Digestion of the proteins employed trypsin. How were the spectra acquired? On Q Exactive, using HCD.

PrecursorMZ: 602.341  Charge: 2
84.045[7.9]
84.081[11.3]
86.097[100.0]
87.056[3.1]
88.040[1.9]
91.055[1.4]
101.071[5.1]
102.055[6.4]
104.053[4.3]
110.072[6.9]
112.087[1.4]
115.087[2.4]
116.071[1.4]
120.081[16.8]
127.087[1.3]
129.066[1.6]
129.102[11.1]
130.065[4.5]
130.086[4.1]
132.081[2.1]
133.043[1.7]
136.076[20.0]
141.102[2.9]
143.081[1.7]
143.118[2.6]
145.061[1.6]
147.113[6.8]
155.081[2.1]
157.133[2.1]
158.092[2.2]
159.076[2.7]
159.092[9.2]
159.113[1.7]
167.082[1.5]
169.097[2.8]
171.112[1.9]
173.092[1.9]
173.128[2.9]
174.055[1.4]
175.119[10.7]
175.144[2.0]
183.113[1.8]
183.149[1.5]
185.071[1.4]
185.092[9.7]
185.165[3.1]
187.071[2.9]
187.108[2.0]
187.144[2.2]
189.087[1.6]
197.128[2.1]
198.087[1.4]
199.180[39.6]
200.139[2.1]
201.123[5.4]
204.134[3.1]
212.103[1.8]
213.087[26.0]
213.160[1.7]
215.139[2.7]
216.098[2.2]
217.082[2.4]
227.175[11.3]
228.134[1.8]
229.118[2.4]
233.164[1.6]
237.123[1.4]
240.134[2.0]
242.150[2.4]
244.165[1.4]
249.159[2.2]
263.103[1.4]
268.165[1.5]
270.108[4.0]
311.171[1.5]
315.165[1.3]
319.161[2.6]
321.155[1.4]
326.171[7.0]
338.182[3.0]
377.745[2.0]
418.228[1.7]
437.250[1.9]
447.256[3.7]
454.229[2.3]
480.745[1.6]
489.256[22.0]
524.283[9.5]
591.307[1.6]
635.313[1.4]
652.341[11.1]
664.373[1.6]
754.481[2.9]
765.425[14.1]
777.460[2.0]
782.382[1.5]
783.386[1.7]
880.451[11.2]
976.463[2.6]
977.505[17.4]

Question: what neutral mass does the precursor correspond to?
Computed: 1202.667 Da. Method: (m/z − 1.00728) × 2.

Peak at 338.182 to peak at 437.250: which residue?
That is a gap of 99.068, so it matches valine (V) (residue mass 99.068).

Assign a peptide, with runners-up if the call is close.
ILPDIQSVYR, probability 99%

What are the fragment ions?
84.045,Imm-Q-NH3
86.097,Imm-L/I
88.040,Imm-D
101.071,Imm-Q
112.087,Imm-R-NH3
136.076,Imm-Y
158.092,y1-NH3
159.113,int(SV-CO)
169.097,int(SV-H2O)
175.119,y1
185.092,int(PD-CO)
187.108,int(SV)
198.087,int(QS-H2O)
199.180,a2
201.123,int(DI-CO)
213.087,int(PD)
216.098,int(QS)
227.175,b2
229.118,int(DI)
242.150,int(IQ)
315.165,int(QSV)
321.155,y2-NH3
326.171,int(LPD)
338.182,y2
437.250,y3
454.229,int(PDIQ)
480.745,y8-NH3(2+)
489.256,y8(2+)
524.283,y4
635.313,y5-NH3
652.341,y5
765.425,y6
880.451,y7
977.505,y8

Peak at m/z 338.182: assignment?
The annotation at m/z 338.182 is y2, which stands for the last 2 residues (YR), charge 1+.